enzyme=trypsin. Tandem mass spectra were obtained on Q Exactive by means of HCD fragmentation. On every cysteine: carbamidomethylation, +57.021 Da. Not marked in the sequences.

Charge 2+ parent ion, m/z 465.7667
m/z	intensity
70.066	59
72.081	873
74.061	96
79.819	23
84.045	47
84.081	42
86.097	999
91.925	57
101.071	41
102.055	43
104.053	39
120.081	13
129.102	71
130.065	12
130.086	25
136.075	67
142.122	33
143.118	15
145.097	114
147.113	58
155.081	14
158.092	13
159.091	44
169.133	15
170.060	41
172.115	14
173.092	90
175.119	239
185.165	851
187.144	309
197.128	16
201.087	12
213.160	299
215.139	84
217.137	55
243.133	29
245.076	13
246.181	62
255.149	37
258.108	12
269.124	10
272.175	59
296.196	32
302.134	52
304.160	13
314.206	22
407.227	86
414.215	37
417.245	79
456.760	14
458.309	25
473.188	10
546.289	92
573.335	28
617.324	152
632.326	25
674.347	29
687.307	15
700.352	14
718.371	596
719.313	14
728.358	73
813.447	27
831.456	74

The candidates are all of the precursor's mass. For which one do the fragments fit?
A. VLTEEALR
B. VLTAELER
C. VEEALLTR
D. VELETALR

Best fit: B
Ion matches (b and y): 6 for A, 9 for B, 2 for C and 2 for D.

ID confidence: firm, 99%
Peak identities: {"imm V": 72.081, "imm T": 74.061, "imm E-H2O": 84.045, "imm L/I": 86.097, "imm E": 102.055, "int. TA-CO": 145.097, "int. TA-H2O": 155.081, "y1-NH3": 158.092, "int. TA": 173.092, "y1": 175.119, "a2": 185.165, "int. LT-CO": 187.144, "int. LT-H2O": 197.128, "int. AE": 201.087, "b2": 213.160, "int. LT": 215.139, "int. EL": 243.133, "b3-H2O": 296.196, "int. TAE": 302.134, "y2": 304.160, "b3": 314.206, "y7-H2O++": 407.227, "y3": 417.245, "precursor-H2O++": 456.760, "y4": 546.289, "y5": 617.324, "y6": 718.371, "y7-H2O": 813.447, "y7": 831.456}